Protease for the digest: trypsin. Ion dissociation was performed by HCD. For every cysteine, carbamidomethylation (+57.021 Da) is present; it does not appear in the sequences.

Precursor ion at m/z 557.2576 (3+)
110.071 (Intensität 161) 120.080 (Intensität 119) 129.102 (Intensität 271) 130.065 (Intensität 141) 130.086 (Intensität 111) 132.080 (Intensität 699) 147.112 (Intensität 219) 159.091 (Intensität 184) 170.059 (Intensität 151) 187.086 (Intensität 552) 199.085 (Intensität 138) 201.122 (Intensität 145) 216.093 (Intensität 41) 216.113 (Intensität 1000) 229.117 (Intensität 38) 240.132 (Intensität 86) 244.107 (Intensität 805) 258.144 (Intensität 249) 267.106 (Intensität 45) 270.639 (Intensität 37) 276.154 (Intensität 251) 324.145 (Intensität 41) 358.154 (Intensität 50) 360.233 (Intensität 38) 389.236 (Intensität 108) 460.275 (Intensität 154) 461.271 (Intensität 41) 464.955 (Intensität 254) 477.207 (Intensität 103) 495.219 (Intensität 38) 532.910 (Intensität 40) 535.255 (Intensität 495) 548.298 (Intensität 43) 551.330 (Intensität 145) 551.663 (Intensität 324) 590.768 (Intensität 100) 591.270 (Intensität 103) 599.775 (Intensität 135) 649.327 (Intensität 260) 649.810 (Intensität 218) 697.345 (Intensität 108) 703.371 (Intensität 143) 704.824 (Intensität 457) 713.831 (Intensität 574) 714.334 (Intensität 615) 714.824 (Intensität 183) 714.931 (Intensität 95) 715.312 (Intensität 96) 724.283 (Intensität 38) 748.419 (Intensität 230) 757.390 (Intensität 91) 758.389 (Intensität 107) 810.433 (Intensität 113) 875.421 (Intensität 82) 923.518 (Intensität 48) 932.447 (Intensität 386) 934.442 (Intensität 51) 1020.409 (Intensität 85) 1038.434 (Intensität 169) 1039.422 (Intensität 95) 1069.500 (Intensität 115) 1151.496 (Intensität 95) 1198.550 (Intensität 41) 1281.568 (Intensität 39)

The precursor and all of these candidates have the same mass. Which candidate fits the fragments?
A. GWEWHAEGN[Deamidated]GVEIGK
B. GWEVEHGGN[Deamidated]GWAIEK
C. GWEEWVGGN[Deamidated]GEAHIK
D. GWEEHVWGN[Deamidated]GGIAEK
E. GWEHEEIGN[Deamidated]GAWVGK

B, peptide GWEVEHGGN[Deamidated]GWAIEK.

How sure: 0.99
Ion assignments: {"110.07": "imm. H", "129.10": "y1-H2O", "130.09": "y1-NH3", "147.11": "y1", "159.09": "imm. W", "201.12": "internal-EV-CO", "216.11": "a2", "229.12": "internal-EV", "244.11": "b2", "258.14": "y2-H2O", "267.11": "internal-EH", "276.15": "y2", "389.24": "y3", "460.28": "y4", "495.22": "internal-EVEH", "535.26": "y10++", "590.77": "y11-H2O++", "591.27": "y11-H2O++ 13C", "599.78": "y11++", "703.37": "y6", "704.82": "y13-H2O++", "713.83": "y13++", "714.33": "y13++ 13C", "875.42": "y8", "932.45": "y9", "1069.50": "y10", "1198.55": "y11"}